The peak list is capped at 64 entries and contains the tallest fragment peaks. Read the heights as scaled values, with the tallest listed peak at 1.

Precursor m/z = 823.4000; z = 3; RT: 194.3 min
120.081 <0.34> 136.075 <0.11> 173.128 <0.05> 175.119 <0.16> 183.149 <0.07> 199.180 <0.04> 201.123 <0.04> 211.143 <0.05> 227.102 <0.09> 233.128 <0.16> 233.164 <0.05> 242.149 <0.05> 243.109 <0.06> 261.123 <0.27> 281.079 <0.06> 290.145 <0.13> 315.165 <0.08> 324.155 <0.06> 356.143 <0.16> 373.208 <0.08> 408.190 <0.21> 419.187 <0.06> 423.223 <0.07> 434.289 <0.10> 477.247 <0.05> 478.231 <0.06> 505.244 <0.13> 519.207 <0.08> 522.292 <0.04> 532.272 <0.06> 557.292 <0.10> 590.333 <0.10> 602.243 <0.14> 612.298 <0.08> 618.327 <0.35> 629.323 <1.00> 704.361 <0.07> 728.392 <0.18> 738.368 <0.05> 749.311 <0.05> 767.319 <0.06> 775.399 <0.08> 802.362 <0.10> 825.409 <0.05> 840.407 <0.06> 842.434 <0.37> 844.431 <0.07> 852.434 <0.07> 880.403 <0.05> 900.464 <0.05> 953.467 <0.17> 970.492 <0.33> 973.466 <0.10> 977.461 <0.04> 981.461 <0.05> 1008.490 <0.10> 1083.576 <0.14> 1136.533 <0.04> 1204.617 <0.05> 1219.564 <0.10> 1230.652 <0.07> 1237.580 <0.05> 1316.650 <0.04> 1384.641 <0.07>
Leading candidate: PYFPIPEEYTFIQNVPLEDR isolated at M+1 [0.90]
Formula: C117H167N25O34
Intensity explained: 75%
Observed mass: 2467.178 Da (M+1 peak)
Order not fixed by the main ion series: P1-Y2, P6-E8
Ions assigned:
120.081: imm(F)
136.075: imm(Y)
175.119: y1
183.149: int PI-CO
211.143: int PI
227.102: int PE
233.128: a2
242.149: int IQ
243.109: b2-H2O
261.123: b2
290.145: y2
315.165: y5(2+)
356.143: int PEE
408.190: b3
419.187: y3
477.247: a4
505.244: b4
519.207: int PEEY
532.272: y4
590.333: a5
612.298: y5-NH3
618.327: b5
629.323: y5
728.392: y6
767.319: int PEEYTF
825.409: y7-NH3
842.434: y7
953.467: y8-NH3
970.492: y8
973.466: b8
1083.576: y9
1136.533: b9
1219.564: b10-H2O
1230.652: y10
1237.580: b10
1384.641: b11
Further peaks fit a co-eluting peptide: ILDPNTGEPAPVLSSPPPADVSTFLAFPSPEK/4 at m/z 823.43, with y3 373.208, y5 557.292, y6 704.361, y7 775.399, b8 840.407, b12 1204.617

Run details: Biological source: Homo sapiens. Sample conditions: run type: fraction series; strain: HEK293; material: cells; dose: 250 µg peptide; fraction: 01. Digest: trypsin. Ion dissociation was performed by HCD.